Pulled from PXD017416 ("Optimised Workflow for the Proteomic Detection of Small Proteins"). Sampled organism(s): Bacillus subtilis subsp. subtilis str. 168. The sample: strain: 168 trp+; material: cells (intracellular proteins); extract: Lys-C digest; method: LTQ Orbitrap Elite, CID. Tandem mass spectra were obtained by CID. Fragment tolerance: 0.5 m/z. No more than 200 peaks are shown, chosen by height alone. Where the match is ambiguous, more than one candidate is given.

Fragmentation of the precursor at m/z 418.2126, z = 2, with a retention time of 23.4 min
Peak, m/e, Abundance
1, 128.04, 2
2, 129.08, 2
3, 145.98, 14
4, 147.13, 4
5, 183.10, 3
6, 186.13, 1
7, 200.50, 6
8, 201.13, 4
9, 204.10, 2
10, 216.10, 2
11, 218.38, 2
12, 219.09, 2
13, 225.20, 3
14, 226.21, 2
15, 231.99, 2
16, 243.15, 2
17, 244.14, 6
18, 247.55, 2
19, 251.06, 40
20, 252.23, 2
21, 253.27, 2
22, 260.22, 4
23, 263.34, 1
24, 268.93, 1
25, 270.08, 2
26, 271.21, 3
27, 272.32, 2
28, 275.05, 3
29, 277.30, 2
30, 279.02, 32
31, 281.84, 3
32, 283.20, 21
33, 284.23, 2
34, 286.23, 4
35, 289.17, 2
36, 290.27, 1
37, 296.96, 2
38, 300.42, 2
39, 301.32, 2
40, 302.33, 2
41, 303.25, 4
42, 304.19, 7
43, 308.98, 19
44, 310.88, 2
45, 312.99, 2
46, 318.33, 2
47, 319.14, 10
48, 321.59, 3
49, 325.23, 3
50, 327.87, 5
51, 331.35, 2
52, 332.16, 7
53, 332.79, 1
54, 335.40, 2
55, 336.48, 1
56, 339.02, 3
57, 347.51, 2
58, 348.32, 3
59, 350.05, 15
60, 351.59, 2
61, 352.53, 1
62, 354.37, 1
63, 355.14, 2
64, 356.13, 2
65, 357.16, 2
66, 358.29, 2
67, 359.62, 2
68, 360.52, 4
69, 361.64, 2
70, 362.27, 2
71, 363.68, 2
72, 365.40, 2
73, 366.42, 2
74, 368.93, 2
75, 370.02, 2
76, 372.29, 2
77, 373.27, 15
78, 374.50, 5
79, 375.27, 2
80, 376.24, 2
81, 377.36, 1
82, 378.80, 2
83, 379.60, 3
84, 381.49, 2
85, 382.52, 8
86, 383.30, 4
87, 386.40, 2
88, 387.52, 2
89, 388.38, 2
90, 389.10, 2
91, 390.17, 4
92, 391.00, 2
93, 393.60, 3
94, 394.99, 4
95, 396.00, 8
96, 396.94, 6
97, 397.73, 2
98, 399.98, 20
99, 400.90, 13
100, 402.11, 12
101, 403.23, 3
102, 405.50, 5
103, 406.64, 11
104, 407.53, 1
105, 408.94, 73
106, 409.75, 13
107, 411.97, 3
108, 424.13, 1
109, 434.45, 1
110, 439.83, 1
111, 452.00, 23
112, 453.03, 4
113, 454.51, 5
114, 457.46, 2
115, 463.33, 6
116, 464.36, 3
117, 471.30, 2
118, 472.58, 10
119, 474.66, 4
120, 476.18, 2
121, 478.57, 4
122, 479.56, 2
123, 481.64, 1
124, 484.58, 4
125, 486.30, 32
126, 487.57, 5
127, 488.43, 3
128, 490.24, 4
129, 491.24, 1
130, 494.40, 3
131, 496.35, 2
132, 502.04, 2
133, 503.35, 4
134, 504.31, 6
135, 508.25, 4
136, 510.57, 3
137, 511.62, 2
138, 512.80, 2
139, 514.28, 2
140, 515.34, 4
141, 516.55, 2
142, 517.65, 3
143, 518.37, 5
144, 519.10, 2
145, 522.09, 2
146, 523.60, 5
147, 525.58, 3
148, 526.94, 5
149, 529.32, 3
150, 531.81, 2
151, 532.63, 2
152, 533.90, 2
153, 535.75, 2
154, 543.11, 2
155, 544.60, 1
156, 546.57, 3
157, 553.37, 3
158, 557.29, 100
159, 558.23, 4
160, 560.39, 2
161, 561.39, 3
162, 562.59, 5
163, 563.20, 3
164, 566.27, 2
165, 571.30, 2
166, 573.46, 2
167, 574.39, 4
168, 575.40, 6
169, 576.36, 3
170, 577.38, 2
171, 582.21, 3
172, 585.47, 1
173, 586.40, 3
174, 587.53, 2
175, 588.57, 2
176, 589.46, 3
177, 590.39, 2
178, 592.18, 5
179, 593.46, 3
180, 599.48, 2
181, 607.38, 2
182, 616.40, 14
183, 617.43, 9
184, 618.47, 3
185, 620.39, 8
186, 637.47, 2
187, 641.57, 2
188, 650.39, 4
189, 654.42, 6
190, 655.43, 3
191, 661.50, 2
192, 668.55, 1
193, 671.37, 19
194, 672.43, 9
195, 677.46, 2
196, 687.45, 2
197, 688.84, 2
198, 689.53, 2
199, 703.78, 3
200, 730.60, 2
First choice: DYALEPK (99%)
Mods: none; Precursor mass error: -2.0 ppm; Matched intensity: 34%; Bonds covered: 4 of 6; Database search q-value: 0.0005; Protein's organism: Bacillus subtilis; Precursor neutral mass: 834.411 Da
Annotation:
244.14: y2
373.27: y3
486.30: y4
557.29: y5
279.02: b2
350.05: b3
671.37: b6-H2O
251.06: a2
408.94: precursor-H2O(2+)
558.23: y5 M+1
672.43: b6-H2O M+1